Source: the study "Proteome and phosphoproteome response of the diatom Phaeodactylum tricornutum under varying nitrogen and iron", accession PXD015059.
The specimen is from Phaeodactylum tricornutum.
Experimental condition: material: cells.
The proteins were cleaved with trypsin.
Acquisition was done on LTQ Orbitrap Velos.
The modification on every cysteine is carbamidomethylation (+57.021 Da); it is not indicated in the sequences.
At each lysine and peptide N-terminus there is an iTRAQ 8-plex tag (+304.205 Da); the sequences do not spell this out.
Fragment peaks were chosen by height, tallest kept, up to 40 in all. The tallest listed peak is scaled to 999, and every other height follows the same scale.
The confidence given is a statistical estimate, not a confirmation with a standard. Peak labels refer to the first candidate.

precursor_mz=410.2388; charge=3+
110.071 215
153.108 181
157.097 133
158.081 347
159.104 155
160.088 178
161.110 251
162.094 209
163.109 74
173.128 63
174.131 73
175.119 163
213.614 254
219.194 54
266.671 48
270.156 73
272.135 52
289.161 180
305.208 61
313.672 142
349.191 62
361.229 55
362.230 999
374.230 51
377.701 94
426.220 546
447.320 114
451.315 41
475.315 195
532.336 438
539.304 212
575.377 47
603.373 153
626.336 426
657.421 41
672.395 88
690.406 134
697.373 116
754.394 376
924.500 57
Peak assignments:
imm(H): 110.07
y1: 175.12
y3^2: 213.61
y4^2: 270.16
y2-NH3: 272.14
y2: 289.16
y5^2: 313.67
y6^2: 349.19
b1: 362.23
y7^2: 377.70
y3: 426.22
a2: 447.32
b2: 475.32
b3: 532.34
y4: 539.30
a4: 575.38
b4: 603.37
y5: 626.34
b5-H2O: 672.40
b5: 690.41
y6: 697.37
y7: 754.39
Potential peptides:
1. GIGASLHNR 0.99
Share of listed intensity explained: 71%
Protein: Exportin-7/Ran-binding protein 17 TPR repeats domain-containing protein (PTTT1_LOCUS28827, A0A8J9S8K8)